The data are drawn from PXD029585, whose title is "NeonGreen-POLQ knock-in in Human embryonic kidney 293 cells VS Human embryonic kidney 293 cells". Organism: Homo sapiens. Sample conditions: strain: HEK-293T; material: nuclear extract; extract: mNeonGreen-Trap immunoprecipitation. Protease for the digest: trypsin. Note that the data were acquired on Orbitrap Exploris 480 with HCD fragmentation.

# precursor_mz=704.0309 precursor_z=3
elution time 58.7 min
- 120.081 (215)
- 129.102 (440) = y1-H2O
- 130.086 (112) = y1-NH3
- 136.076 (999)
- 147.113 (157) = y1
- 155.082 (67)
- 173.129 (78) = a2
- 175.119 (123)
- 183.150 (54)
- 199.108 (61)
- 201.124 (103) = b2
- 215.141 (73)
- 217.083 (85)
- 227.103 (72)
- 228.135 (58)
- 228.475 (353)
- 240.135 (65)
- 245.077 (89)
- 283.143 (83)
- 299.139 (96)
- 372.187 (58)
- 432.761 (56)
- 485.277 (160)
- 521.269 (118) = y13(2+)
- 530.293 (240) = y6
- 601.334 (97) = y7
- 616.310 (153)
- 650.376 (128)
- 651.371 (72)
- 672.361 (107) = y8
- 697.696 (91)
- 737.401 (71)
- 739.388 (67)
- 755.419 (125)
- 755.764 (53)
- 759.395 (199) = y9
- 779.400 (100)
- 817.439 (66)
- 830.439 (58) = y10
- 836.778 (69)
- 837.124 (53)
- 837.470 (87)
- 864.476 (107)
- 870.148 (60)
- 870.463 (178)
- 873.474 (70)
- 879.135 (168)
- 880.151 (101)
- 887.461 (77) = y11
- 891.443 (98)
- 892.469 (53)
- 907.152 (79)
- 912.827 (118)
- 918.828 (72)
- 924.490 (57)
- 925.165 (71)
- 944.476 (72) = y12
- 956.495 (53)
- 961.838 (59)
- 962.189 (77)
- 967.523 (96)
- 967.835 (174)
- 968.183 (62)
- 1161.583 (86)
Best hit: ISASGPESLLGGPGGASAAPAAGSK
Confidence: 90%
Mods: none
Molecular formula: C89H148N26O33
Monoisotopic mass: 2109.0702 Da
Mass error: +0.3 ppm
Intensity explained: 24%
Bonds covered: 10 of 24
Protein match: Inner nuclear membrane protein Man1 (LEMD3, Q9Y2U8)
Residues: 110-134
Neutral mass: 2109.071 Da